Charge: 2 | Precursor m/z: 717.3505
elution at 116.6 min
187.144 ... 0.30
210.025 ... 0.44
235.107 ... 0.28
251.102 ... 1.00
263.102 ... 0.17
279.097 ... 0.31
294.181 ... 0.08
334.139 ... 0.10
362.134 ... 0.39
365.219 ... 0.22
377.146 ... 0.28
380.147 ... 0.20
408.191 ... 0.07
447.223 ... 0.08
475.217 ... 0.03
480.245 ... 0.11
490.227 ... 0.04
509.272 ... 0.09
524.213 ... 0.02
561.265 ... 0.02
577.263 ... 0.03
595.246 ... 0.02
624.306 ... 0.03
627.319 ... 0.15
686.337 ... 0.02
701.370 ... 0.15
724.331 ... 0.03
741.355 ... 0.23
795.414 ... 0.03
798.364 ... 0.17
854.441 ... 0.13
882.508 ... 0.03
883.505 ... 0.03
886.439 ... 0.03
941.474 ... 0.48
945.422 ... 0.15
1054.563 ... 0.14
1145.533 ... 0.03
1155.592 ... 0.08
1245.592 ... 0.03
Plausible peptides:
#1 DYTLSINFDFAK, almost certain
Molecular formula: C67H96N14O21
Theoretical neutral mass: 1432.6874 Da
Backbone bonds with an ion: 8 of 11
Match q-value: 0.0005
Protein: Apolipoprotein B-100 (apoba, A0A1S3SQ44)
Measured neutral mass: 1432.686 Da
Peak assignments: 251.102 is a2; 941.474 is y8; 362.134 is b3-H2O; 279.097 is b2; 235.107 is internal-FD-CO; 377.146 is internal-NFD; 741.355 is y6; 365.219 is y3; 380.147 is b3; 263.102 is internal-FD; 627.319 is y5; 1054.563 is y9; 854.441 is y7; 480.245 is y4; 334.139 is internal-DFA; 1155.592 is y10; 490.227 is internal-INFD; 724.331 is y6-NH3; 475.217 is b4-H2O; 524.213 is internal-NFDF

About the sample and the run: In terms of species, the sample is from Salmo salar. Conditions of this sample: material: blood plasma. The digesting enzyme was trypsin. Mass spectrometer: Q Exactive.